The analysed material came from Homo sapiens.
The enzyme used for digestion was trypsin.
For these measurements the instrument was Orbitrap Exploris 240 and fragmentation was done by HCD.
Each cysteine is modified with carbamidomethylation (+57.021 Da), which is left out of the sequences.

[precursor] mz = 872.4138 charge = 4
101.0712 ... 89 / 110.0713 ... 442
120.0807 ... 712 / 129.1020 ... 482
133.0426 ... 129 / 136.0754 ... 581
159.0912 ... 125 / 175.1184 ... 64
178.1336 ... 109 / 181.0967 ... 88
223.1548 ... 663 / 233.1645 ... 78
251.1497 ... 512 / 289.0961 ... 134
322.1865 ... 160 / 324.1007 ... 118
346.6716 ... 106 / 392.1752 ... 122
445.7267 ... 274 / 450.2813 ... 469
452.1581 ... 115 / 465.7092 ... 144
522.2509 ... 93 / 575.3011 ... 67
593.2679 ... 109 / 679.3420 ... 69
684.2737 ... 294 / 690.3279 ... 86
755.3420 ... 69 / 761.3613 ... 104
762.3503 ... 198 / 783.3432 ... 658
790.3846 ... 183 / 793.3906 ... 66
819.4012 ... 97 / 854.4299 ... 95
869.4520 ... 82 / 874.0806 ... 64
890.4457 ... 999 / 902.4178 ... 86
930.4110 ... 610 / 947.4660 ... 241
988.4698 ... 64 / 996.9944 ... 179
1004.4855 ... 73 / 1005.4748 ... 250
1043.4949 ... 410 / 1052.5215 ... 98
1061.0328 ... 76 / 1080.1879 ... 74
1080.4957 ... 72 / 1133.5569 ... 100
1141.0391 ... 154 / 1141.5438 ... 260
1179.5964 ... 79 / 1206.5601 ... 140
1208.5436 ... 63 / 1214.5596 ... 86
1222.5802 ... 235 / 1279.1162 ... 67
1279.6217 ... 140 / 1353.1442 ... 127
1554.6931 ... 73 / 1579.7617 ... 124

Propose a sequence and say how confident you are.
HISEGCVFIYCQVGEKPYWKDPNNDFRK
Est. probability: 99%

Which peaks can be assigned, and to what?
- 101.0712: immonium Q
- 110.0713: immonium H
- 120.0807: immonium F
- 129.1020: y1-18
- 133.0426: immonium C(cam)
- 136.0754: immonium Y
- 159.0912: immonium W
- 223.1548: a2
- 251.1497: b2
- 289.0961: CQ internal
- 324.1007: YC internal
- 392.1752: b7(2+)
- 445.7267: y7(2+)
- 450.2813: y3
- 452.1581: YCQ internal
- 465.7092: b8(2+)
- 522.2509: b9(2+)
- 593.2679: YWKD internal
- 684.2737: b6
- 690.3279: PYWKD internal
- 783.3432: b7
- 790.3846: y12(2+)
- 793.3906: y6
- 854.4299: y13(2+)
- 890.4457: y7
- 902.4178: a8
- 930.4110: b8
- 947.4660: y15(2+)
- 988.4698: y23(3+)
- 996.9944: y16(2+)
- 1005.4748: y8
- 1043.4949: b9
- 1052.5215: y17-17(2+)
- 1061.0328: y17(2+)
- 1133.5569: y9
- 1141.0391: y18(2+)
- 1141.5438: y18(2+) isotope
- 1206.5601: b10
- 1222.5802: y19(2+)
- 1279.1162: y20(2+)
- 1279.6217: y20(2+) isotope
- 1579.7617: y12

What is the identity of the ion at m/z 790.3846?
m/z 790.3846 is y12(2+): the last 12 residues (PYWKDPNNDFRK), charge 2+.